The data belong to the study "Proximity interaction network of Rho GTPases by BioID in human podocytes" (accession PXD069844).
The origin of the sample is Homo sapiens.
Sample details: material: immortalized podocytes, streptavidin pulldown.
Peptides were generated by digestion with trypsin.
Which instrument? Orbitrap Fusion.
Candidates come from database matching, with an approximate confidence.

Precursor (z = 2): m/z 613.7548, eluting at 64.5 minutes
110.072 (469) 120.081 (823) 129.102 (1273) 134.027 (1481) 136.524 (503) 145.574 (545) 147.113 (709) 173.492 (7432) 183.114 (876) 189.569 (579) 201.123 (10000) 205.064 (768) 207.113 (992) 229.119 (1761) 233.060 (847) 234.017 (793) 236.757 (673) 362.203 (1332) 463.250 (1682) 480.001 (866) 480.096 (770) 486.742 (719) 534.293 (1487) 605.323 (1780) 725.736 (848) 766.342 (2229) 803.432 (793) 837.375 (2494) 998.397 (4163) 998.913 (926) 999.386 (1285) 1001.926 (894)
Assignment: DIC[Carboxymethyl]AC[Carboxymethyl]AATGTGK - very strong
PTMs: carboxymethylation on C3 and carboxymethylation on C5 | Precursor mass error: -0.4 ppm | Intensity explained: 58% | Cleavages seen: 8 of 11 | From protein: Probable ATP-dependent RNA helicase DDX27 (DDX27, Q96GQ7) | Residues: 226-237 | Species: Homo sapiens | Measured neutral mass: 1225.495 Da
Explained peaks: a2+ (201.12), y10+ (998.40), y9+ (837.38), y8+ (766.34), y7+ (605.32), b2+ (229.12), y5+ (463.25), y6+ (534.29), y4+ (362.20), y1-H2O+ (129.10), internal C[Carboxymethyl]A (233.06), internal C[Carboxymethyl]A-CO (205.06), y1+ (147.11)